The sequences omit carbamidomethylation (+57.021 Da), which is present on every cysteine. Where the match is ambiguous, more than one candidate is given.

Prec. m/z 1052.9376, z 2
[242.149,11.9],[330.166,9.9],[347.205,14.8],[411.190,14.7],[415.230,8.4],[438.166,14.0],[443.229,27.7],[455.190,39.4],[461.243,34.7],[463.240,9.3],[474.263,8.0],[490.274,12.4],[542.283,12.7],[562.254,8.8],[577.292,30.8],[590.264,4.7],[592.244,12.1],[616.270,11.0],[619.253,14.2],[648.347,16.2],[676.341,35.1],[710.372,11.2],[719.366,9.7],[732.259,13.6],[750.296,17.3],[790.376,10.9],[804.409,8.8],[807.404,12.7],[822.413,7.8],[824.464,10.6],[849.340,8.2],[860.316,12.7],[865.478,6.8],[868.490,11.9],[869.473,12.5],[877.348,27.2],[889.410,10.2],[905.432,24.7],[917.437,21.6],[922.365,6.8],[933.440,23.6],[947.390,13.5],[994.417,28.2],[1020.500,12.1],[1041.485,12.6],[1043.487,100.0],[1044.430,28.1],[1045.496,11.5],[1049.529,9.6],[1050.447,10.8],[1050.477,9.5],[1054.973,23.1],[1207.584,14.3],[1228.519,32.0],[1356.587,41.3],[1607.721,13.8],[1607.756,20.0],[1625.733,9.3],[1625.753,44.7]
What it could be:
* NPNEYMQSFCDAATEATR	fairly high
Precursor mass error: -0.9 ppm
Intensity explained: 30%
Backbone bonds with an ion: 8 of 17
Interpreted peaks: y3 = 347.205; y5 = 577.292; y7 = 719.366; y9 = 994.417; y11 = 1228.519; y12 = 1356.587; y16 2+ = 947.390; b4 = 455.190; b7 = 877.348; y10-H2O 2+ = 562.254; b4-NH3 = 438.166; b6-NH3 = 732.259; b7-NH3 = 860.316; precursor-NH3 2+ = 1044.430

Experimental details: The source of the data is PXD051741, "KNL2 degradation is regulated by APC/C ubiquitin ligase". The sample derives from Arabidopsis thaliana. Conditions of this sample: extract: IgG bead affinity purification, in-gel tryptic digest. Protease used: trypsin. The measurements were made on maXis.